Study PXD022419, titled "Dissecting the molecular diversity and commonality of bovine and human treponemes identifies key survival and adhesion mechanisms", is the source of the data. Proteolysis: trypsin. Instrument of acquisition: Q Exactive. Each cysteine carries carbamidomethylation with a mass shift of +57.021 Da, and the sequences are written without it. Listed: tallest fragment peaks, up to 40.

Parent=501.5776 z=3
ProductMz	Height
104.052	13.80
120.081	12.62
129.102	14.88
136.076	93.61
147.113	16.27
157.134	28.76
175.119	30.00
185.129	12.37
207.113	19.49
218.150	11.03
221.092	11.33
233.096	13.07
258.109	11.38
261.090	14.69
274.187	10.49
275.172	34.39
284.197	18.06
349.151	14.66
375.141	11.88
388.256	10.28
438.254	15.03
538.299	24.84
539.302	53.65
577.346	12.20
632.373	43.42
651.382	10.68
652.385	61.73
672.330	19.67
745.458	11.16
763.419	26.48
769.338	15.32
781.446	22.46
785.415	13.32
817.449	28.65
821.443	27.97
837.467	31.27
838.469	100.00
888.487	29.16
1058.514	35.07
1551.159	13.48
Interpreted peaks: 1058.514 -> y(10), 672.330 -> y(6), 147.113 -> y(1), 129.102 -> y(1)-H2O, 261.090 -> b(2), 104.052 -> immonium M, 785.415 -> y(7), 233.096 -> a(2)
Suggested sequence: MEAIGSELTEHASK
How sure: 0.90
Mods: none | Calculated mass: 1501.7083 Da | Error: +1.8 ppm | Explained intensity: 14% | Cleavages seen: 5 of 13 | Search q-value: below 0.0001 | Source protein: HAMP domain protein (FUT82_10815, A0A0B7GWJ1) | Residues: 379-392 | Measured neutral mass: 1501.711 Da | Order taken from the database: M1-E2, A3-I4, G5-E7, T9-S13